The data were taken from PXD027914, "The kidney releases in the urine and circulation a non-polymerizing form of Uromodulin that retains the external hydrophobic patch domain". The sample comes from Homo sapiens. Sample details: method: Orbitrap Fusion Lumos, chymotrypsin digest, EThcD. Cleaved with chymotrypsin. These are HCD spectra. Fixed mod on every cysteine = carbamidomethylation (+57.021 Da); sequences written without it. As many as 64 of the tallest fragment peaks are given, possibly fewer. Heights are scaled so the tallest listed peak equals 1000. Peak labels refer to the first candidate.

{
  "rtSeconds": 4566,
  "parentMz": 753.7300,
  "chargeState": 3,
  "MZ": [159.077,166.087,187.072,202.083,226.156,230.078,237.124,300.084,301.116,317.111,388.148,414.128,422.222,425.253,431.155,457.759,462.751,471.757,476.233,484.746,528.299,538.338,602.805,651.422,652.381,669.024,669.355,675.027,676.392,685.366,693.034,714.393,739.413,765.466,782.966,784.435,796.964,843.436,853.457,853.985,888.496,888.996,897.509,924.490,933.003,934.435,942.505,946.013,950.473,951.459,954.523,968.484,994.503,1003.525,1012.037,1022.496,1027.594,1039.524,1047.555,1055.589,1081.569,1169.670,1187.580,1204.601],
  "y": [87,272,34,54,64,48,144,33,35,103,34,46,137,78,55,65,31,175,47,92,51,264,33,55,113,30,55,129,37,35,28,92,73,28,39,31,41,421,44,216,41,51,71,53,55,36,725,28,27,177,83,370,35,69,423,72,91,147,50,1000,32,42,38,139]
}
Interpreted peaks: 166.087 is y1 +F; 237.124 is y2 +A; 1204.601 is y12; 602.805 is y12²⁺; 159.077 is b2 +SA; 714.393 is b8; 843.436 is b9 +E; 422.222 is b9²⁺; 942.505 is b10 +V; 471.757 is b10²⁺; 1055.589 is b11 +L; 528.299 is b11²⁺; 676.392 is b14²⁺ +PKA; 796.964 is b17²⁺ +GAL; 853.985 is b18²⁺ +N; 897.509 is b19²⁺ +S; 954.523 is b20²⁺ +N; 1012.037 is b21²⁺ +D; 1047.555 is b22²⁺ +A; 1187.580 is y12-NH3; 924.490 is b10-H2O; 462.751 is b10-H2O²⁺; 888.496 is b19-H2O²⁺; 888.996 is b19-NH3²⁺; 946.013 is b20-NH3²⁺; 1003.525 is b21-NH3²⁺; 1027.594 is a11; 187.072 is int(DA); 202.083 is int(NS); 226.156 is int(PK); 230.078 is int(ND); 301.116 is int(NDA); 317.111 is int(SND); 388.148 is int(SNDA); 425.253 is int(PKAGA); 431.155 is int(NSND); 538.338 is int(PKAGAL)
Shortlist:
  SAGATRAVEVLPKAGALNSNDAF [99%]
Modifications: none | Calculated mass: 2258.1655 Da | Error: +1.2 ppm | Explained intensity: 74% | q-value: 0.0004 | Protein match: Gelsolin (GSN, P06396) | Residues: 572-594 | Species: Homo sapiens | Order not fixed by the main ion series: S1-A2, G3-V8, P12-A14, G15-L17